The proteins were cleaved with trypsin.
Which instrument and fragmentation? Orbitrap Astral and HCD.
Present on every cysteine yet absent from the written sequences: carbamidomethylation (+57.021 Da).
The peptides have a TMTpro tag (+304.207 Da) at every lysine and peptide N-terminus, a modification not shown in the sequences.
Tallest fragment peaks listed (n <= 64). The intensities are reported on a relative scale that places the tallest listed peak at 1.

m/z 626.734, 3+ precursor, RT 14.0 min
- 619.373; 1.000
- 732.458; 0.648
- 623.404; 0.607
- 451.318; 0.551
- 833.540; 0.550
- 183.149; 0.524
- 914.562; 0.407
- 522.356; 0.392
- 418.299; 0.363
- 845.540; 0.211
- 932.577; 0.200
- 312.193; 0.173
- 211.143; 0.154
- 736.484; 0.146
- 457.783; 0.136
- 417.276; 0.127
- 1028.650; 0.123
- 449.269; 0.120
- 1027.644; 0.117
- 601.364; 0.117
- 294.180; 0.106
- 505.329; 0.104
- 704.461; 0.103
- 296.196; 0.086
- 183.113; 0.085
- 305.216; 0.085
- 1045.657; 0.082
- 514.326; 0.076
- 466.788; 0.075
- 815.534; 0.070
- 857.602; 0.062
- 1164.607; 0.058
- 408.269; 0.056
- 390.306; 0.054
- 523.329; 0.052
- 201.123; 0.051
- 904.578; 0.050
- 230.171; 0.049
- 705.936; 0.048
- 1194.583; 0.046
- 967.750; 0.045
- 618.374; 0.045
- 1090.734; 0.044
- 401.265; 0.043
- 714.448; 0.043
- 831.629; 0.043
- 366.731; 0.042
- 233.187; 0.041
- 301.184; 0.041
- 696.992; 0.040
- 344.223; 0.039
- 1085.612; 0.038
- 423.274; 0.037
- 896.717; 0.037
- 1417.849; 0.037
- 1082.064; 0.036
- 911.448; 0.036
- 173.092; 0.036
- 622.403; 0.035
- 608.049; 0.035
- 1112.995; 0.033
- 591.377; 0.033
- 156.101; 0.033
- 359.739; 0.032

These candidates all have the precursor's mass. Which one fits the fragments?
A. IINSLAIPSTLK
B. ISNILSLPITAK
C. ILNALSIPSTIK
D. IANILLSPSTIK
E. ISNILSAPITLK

ISNILSLPITAK, labeled B.

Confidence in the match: 0.99
Peaks accounted for:
451.318 → y1+
522.356 → y2+
623.404 → y3+
736.484 → y4+
833.540 → y5+
417.276 → y5++
418.299 → b1+
505.329 → b2+
619.373 → b3+
732.458 → b4+
845.540 → b5+
932.577 → b6+
1045.657 → b7+
359.739 → y4-H2O++
815.534 → y5-H2O+
408.269 → y5-H2O++
601.364 → b3-H2O+
714.448 → b4-H2O+
914.562 → b6-H2O+
1027.644 → b7-H2O+
390.306 → a1+
591.377 → a3+
704.461 → a4+
904.578 → a6+
173.092 → internal TA
183.113 → internal LS-H2O
183.149 → internal LP-CO
201.123 → internal LS
211.143 → internal LP
294.180 → internal PIT-H2O
312.193 → internal PIT
305.216 → intact tag
1028.650 → b7-H2O+ M+1